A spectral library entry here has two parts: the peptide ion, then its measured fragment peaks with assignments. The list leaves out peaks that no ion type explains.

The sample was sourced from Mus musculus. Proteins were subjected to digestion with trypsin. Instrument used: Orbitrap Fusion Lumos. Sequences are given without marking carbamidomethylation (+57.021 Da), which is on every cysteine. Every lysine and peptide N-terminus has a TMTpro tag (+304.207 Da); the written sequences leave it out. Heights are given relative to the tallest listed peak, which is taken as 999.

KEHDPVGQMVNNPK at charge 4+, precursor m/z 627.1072
110.071 <64> "imm H"
305.214 <89> "cleaved tag"
312.155 <33> "int. DPV"
451.320 <250> "y1"
548.372 <490> "y2"
776.458 <30> "y4"
1003.617 <75> "b3"
1118.644 <999> "b4"
1215.697 <155> "b5"
1286.771 <129> "a6"
1314.766 <150> "b6"
1371.786 <129> "b7"
1471.851 <106> "a8"
1499.845 <315> "b8"
1630.883 <49> "b9"
Match confidence: 99%

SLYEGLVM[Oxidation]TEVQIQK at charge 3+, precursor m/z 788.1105
136.075 <203> "imm Y"
231.079 <101> "int. M[Oxidation]T-H2O"
231.097 <85> "int. TE"
249.090 <86> "int. M[Oxidation]T"
305.214 <291> "cleaved tag"
392.246 <135> "b1"
451.320 <617> "y1"
505.330 <178> "b2"
561.367 <63> "y2-H2O"
562.351 <127> "y2-NH3"
579.378 <320> "y2"
668.393 <164> "b3"
675.436 <182> "y3-NH3"
692.462 <243> "y3"
797.436 <238> "b4"
803.496 <76> "y4-NH3"
820.520 <102> "y4"
854.457 <999> "b5"
939.545 <174> "a6"
967.541 <768> "b6"
1066.609 <378> "b7"
Match confidence: 99%

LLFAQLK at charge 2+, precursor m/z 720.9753
120.081 <361> "imm F"
305.214 <559> "cleaved tag"
390.303 <435> "a1"
418.298 <999> "b1"
451.320 <913> "y1"
503.387 <80> "a2"
531.382 <612> "b2"
564.404 <343> "y2"
650.455 <143> "a3"
675.435 <90> "y3-NH3"
678.450 <447> "b3"
692.461 <227> "y3"
749.487 <376> "b4"
763.499 <293> "y4"
849.550 <79> "a5"
877.544 <386> "b5"
910.566 <235> "y5"
990.628 <139> "b6"
1023.649 <178> "y6"
Match confidence: 99%